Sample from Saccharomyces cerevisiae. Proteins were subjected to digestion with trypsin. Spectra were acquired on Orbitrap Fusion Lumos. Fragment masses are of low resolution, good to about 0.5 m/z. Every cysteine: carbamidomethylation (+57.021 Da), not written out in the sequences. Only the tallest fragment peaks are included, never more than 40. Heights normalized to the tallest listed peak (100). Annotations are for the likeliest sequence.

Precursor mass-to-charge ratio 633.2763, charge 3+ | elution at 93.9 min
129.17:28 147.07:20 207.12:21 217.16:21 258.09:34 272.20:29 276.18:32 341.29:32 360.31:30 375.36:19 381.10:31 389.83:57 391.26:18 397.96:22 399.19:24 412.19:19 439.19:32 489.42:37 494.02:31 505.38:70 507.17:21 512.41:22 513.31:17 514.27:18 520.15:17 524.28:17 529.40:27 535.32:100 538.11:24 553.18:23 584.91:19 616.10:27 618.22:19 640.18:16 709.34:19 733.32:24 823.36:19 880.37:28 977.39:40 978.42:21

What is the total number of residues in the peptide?
Residues: 16.

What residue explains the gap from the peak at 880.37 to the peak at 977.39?
gap=97.02; residue=proline (P); residue mass=97.05

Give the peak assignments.
y1-H2O = 129.17 | y1 = 147.07 | b2-H2O = 207.12 | y2 = 276.18 | b4-H2O = 381.10 | y3 = 391.26 | b4 = 399.19 | b8-H3PO4^2 = 412.19 | y8^2 = 489.42 | y4 = 505.38 | b5 = 512.41 | y5 = 618.22 | b6 = 640.18 | b7-H3PO4 = 709.34 | y6 = 733.32 | b8-H3PO4 = 823.36 | y7 = 880.37 | y8 = 977.39 | y8 isotope = 978.42

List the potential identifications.
HSSSLQS[+79.9663]NPFDINDEK [0.90]

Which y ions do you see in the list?
y1, y2, y3, y4, y5, y6, y7 and y8.

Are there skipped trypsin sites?
None present.

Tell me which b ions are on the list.
b4, b5 and b6.

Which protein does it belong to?
Vacuolar membrane protein YNL058C (YNL058C, P53947), residues 142 to 157.